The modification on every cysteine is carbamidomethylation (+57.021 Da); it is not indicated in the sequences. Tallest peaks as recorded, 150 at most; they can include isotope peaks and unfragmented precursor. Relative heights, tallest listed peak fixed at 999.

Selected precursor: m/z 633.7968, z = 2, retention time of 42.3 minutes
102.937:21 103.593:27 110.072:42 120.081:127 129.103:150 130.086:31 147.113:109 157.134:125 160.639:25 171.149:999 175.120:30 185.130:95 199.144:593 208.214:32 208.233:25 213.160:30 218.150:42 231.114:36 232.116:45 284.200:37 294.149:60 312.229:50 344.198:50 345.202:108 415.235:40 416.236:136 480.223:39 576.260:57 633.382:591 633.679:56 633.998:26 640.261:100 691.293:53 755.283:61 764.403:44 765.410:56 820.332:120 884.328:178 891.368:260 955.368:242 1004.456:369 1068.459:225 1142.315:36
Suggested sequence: VVLAEDCWM(ox)K (0.99)
Modified residues: oxidation on M9 | Formula: C55H87N13O17S2 | Protein: Guanidino acid hydrolase, mitochondrial (AGMAT, Q9BSE5) | Neutral mass: 1265.579 Da | Order not shown by the fragments: C7-W8
Ions assigned:
- 129.10: y1-H2O
- 130.09: y1-NH3
- 147.11: y1
- 157.13: int(LA-CO)
- 171.15: a2
- 185.13: int(LA)
- 199.14: b2
- 213.16: int(VL)
- 284.20: int(VLA)
- 294.15: y2
- 312.23: b3
- 576.26: y4-CH4SO
- 640.26: y4
- 691.29: y5-CH4SO
- 755.28: y5
- 820.33: y6-CH4SO
- 884.33: y6
- 891.37: y7-CH4SO
- 955.37: y7
- 1004.46: y8-CH4SO
- 1068.46: y8

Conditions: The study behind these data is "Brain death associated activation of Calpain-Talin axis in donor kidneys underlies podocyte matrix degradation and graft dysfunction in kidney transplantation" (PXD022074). The biological material was derived from Homo sapiens. Enzyme: trypsin. Which instrument? Q Exactive HF.